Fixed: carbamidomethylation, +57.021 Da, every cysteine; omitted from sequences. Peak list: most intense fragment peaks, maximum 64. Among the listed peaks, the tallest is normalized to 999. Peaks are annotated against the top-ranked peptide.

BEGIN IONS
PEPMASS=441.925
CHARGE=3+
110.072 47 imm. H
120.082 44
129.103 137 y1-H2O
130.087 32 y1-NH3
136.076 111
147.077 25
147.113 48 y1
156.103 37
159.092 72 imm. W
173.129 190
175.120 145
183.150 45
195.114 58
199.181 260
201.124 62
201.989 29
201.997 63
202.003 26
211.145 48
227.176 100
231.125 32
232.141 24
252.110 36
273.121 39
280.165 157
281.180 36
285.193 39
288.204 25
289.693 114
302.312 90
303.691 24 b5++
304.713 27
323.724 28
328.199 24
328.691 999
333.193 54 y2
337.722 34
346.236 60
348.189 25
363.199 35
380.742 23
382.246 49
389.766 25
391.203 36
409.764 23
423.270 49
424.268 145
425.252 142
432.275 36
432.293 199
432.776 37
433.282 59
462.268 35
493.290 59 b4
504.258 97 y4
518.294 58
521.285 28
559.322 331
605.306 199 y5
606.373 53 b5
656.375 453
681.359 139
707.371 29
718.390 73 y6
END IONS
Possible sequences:
#1 IKHNILTGNWK, 0.90
Matched intensity: 15% | Bonds covered: 6 of 10 | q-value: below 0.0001 | From protein: Poly(A)-specific ribonuclease PNLDC1 (PNLDC1, F1MX01) | Protein positions: 139-149 | Organism: Bos taurus

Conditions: The specimen is from Bos taurus. Digestion protease: trypsin. The instrument was Q Exactive.